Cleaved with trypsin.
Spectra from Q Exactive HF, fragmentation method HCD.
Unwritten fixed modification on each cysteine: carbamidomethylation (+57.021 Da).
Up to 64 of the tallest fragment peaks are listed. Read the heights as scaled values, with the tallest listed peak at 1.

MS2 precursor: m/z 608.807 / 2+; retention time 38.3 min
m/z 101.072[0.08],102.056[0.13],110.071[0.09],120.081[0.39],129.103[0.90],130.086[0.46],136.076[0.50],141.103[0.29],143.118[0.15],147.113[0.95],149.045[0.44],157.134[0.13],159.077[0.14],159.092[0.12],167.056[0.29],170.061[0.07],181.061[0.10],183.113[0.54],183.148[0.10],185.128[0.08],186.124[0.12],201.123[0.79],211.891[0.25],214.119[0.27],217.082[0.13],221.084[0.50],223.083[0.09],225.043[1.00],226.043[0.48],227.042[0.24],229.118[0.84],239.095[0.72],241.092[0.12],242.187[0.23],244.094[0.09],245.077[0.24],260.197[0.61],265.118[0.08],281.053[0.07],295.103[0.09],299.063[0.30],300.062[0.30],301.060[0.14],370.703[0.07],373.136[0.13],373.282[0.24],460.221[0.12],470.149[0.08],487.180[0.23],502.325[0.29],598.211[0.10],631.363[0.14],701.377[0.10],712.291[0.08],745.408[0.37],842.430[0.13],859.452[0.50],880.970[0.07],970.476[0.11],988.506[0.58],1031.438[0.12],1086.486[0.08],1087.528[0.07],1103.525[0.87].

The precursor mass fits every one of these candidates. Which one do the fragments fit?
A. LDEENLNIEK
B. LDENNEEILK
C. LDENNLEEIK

LDENNEEILK (B). Matches among the b and y ions: 5 for A, 10 for B and 8 for C.

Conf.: near certain
Explained peaks: 102.056 [immonium E]; 129.103 [y1-H2O]; 130.086 [y1-NH3]; 147.113 [y1]; 201.123 [a2]; 229.118 [b2]; 242.187 [y2-H2O]; 260.197 [y2]; 373.136 [int(NEE)]; 373.282 [y3]; 487.180 [int(ENNE)]; 502.325 [y4]; 631.363 [y5]; 745.408 [y6]; 842.430 [y7-NH3]; 859.452 [y7]; 970.476 [y8-H2O]; 988.506 [y8]; 1086.486 [y9-NH3]; 1103.525 [y9]